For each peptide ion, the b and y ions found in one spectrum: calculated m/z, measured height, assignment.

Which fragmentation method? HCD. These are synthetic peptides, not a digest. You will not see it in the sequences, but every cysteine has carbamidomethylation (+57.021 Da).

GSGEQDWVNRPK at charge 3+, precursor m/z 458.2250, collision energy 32
145.0608 39 b2
147.1128 54 y1
244.1656 23 y2
257.6584 4 y4^2+
307.1927 10 y5^2+
400.2323 7 y6^2+
400.2667 8 y3
457.7458 15 y7^2+
514.3096 100 y4
521.7751 29 y8^2+
586.2964 38 y9^2+
613.3780 80 y5
614.8071 67 y10^2+
658.3231 7 y11^2+
799.4573 37 y6
914.4843 30 y7
1042.5428 5 y8

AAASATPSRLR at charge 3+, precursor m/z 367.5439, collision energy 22
143.0815 16 b2
175.1190 2 y1
214.1186 2 b3
288.2030 1 y2
301.1506 1 b4
314.6981 1 y5^2+
365.2219 3 y6^2+
400.7405 10 y7^2+
444.2565 36 y8^2+
479.7751 100 y9^2+
515.2936 18 y10^2+
628.3889 1 y5

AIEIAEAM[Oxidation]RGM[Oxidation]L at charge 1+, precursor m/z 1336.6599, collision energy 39
185.1284 49 b2
314.1711 100 b3
427.2551 38 b4
498.2922 21 b5
627.3348 15 b6
698.3719 16 b7

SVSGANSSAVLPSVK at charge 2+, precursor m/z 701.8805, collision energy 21
147.1128 15 y1
187.1077 26 b2
274.1397 9 b3
402.1983 10 b5
430.2660 100 y4
516.2413 13 b6
543.3501 39 y5
608.8303 74 y13^2+
642.4185 13 y6
713.4556 20 y7
800.4876 14 y8
860.4108 17 b10
887.5197 29 y9
973.4949 29 b11
1001.5626 34 y10
1129.6212 14 y12
1216.6532 25 y13